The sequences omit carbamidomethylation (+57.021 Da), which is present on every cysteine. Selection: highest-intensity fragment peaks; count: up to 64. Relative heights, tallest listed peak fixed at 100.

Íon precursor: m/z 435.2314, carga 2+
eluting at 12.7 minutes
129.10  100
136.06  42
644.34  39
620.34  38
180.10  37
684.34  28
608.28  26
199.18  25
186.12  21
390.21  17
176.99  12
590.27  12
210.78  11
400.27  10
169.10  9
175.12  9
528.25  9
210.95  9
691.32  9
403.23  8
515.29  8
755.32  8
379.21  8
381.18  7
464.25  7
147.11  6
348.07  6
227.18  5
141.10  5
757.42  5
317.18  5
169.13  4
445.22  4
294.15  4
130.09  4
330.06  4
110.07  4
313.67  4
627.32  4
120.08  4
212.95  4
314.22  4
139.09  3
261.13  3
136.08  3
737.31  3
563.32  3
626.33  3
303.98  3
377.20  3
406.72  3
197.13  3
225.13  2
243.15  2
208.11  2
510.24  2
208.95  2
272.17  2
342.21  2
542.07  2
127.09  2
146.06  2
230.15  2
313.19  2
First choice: GKGVFSM[+15.9949]K
Estimated confidence: near certain
Modifications: oxidation on M7
Monoisotopic mass: 868.4477 Da
Precursor mass error: +0.7 ppm
Bonds covered: 7 of 7
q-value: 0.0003
Protein match: RNA-binding Raly-like protein (Ralyl, Q8BTF8)
Residues: 169-176
Neutral mass: 868.448 Da
Peak labels: 129.10 = y1-H2O, 620.34 = y6-CH4SO, 684.34 = y6, 186.12 = b2, 169.10 = b2-NH3, 528.25 = y4, 403.23 = parent-CH4SO^2+, 381.18 = y3, 464.25 = y4-CH4SO, 147.11 = y1, 317.18 = y3-CH4SO, 294.15 = y2, 130.09 = y1-NH3, 627.32 = y5, 120.08 = imm(F), 314.22 = a4, 563.32 = y5-CH4SO, 406.72 = y7^2+, 225.13 = b3-H2O, 243.15 = b3, 510.24 = y4-H2O, 342.21 = b4, 230.15 = y2-CH4SO
Likely interfering peptide: LIEDKPR, 2+, precursor 435.76. Ions: 175.12 = y1, 227.18 = b2, 272.17 = y2, 400.27 = y3, 515.29 = y4, 644.34 = y5, 757.42 = y6

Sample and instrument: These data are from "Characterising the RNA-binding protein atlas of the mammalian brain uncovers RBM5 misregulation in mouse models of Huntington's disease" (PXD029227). The sample analysed here came from Mus musculus. Sample conditions: material: brain hemisphere dissociated cells; genotype: wild type (R6/2 littermate); treatment: UV cross-linked (254 nm); extract: oligo(dT) pull-down of RNA-bound peptides; method: Q Exactive HF, C18 nanoLC, DDA. Peptides were generated by digestion with trypsin. Acquired with HCD fragmentation.